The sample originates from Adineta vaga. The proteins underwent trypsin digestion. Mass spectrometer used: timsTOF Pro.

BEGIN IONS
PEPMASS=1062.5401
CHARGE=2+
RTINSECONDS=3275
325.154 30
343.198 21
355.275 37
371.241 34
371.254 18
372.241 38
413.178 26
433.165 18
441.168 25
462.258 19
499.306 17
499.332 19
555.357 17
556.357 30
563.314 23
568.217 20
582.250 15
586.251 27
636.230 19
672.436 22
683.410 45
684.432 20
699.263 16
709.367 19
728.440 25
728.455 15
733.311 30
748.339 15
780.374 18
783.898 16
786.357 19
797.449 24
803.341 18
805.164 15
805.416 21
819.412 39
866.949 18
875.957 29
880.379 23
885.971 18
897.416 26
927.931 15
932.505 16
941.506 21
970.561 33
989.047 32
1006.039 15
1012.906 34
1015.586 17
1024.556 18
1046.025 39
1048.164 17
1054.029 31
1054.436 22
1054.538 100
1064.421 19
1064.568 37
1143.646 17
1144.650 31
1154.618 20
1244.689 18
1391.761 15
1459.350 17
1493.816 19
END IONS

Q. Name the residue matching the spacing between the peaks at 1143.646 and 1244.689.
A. The step is 101.043; threonine (T) has residue mass 101.048 and matches it.

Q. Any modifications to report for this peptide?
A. Modifications to report: none.

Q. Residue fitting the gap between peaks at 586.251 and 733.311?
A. A residue mass of 147.068, that of phenylalanine (F), matches the observed gap of 147.060.

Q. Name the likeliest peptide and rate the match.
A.
- NQVDEFFTQSSLTQKPVR (0.99)

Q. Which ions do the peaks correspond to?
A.
- 325.154: b(3)-NH3
- 343.198: int. LTQ
- 371.241: y(3)
- 499.332: y(4)
- 563.314: y(10)-H2O^2
- 586.251: b(5)
- 728.440: y(6)
- 733.311: b(6)
- 880.379: b(7)
- 1015.586: y(9)
- 1054.029: precursor-NH3^2
- 1143.646: y(10)
- 1244.689: y(11)
- 1391.761: y(12)

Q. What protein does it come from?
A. Uncharacterized protein (EDS130_LOCUS2844, A0A815IVR8, Adineta ricciae), residues 150 to 167 (shared; other genes: 9).

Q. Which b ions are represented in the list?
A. b5, b6 and b7.

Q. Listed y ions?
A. y3, y4, y6, y9, y10, y11 and y12.

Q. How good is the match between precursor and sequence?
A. Theoretical m/z = 1062.5396, thus error = +0.4 ppm.